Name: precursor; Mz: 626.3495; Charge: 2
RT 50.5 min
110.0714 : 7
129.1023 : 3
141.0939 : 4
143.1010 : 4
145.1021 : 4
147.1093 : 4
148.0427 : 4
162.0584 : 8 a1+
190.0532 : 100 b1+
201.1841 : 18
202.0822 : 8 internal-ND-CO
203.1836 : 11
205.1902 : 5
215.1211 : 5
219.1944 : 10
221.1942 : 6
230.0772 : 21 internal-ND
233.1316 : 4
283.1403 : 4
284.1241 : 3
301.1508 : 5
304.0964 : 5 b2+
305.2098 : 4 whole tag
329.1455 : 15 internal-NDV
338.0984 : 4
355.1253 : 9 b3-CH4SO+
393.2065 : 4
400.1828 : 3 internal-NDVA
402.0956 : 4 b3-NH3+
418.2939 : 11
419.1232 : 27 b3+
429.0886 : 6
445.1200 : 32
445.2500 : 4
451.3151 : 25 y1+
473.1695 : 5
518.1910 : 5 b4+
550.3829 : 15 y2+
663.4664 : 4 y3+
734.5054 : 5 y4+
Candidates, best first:
1. [+42.0106]-M[+15.9949]NDVAIVK[+304.2054]	high
Modified residues: acetylation on the N-terminus, oxidation on M1 and an iTRAQ 8-plex tag on K8 | Calculated monoisotopic mass: 1250.6847 Da | Precursor error: -0.2 ppm | Explained intensity: 61% | Backbone bonds with an ion: 7 of 7 | Measured neutral mass: 1250.684 Da

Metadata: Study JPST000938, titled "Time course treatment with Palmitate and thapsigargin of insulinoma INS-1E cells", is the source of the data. Species of origin: Rattus rattus. Recorded for this sample: material: INS-1E insulinoma cells; strain: INS-1E. Enzyme: trypsin. Fragmentation by HCD; spectra measured on LTQ Orbitrap Velos.